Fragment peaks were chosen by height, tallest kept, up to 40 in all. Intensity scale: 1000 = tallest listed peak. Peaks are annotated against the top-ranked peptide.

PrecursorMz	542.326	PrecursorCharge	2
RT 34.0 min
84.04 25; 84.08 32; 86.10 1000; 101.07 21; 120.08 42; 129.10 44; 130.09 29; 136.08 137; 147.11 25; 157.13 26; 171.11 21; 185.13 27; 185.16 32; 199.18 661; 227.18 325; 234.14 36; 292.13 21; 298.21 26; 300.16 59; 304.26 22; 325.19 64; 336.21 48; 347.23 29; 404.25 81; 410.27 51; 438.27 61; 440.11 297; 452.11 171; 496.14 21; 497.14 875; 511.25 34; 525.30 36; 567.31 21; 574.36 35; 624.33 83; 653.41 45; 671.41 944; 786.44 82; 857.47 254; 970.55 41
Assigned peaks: y1 +K at 147.11; y2 +S at 234.14; y3 +I at 347.23; y4 +G at 404.25; y6 +GL at 574.36; y7 +P at 671.41; y7++ at 336.21; y8 +D at 786.44; y9 +A at 857.47; y10 +L at 970.55; b2 +IL at 227.18; b3 +A at 298.21; b6 +DPG at 567.31; y1-H2O at 129.10; y1-NH3 at 130.09; a2 at 199.18; internal LA-CO at 157.13; internal GL at 171.11; internal LA at 185.13; internal LAD at 300.16; internal PGLG at 325.19; internal PGLGI at 438.27; internal PGLGIS at 525.30; K-NH3 immonium at 84.08; L/I immonium at 86.10
Matches:
#1 ILADPGLGISK: very high, 99%
Calculated monoisotopic mass: 1082.6336 Da
Bonds covered: 10 of 10
From protein: Dihydropteroate synthase (TGGT1_259550, A0A125YWG2)
Organism: Toxoplasma gondii
Observed mass: 1082.637 Da
Residues the ladder does not order: none

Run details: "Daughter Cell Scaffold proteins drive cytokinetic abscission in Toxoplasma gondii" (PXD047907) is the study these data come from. Source species: Toxoplasma gondii GT1. Sample details: material: tachyzoites. Digestion was done with trypsin. Data were collected on Q Exactive.